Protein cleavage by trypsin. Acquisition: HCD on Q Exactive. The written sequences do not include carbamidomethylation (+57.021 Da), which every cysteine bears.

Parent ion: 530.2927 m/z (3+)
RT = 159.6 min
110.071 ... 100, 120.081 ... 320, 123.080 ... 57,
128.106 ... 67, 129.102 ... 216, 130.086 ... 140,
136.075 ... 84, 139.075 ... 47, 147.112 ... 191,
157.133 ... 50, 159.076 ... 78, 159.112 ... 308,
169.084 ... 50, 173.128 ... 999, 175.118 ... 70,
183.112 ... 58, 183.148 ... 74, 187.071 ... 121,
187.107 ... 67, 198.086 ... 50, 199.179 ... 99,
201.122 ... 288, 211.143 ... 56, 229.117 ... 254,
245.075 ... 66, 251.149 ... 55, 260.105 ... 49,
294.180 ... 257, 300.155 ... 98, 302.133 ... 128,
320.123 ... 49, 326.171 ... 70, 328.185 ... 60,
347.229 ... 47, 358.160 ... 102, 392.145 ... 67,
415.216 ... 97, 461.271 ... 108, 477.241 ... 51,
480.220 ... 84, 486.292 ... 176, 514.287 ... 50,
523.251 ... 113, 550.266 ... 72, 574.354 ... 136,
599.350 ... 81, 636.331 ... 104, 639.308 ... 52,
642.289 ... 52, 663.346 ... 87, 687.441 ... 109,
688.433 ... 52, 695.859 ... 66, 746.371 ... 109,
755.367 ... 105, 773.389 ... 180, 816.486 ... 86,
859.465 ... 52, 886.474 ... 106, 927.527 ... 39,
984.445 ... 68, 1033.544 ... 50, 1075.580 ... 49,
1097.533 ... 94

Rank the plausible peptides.
SVDLVMQELINTVK, 99%

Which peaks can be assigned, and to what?
129.102 [y(1)-H2O] | 130.086 [y(1)-NH3] | 147.112 [y(1)] | 159.112 [a(2)] | 187.107 [b(2)] | 302.133 [b(3)] | 328.185 [int(VDL)] | 347.229 [y(3)] | 415.216 [b(4)] | 461.271 [y(4)] | 486.292 [a(5)] | 514.287 [b(5)] | 574.354 [y(5)] | 687.441 [y(6)] | 755.367 [b(7)-H2O] | 773.389 [b(7)] | 816.486 [y(7)] | 927.527 [y(8)-NH3] | 1075.580 [y(9)]
Probably mixed in: SIIDEFLHINDFK (3+), giving 201.122 [b(2)] | 294.180 [y(2)] | 523.251 [y(4)] | 636.331 [y(5)] | 886.474 [y(7)] | 1033.544 [y(8)]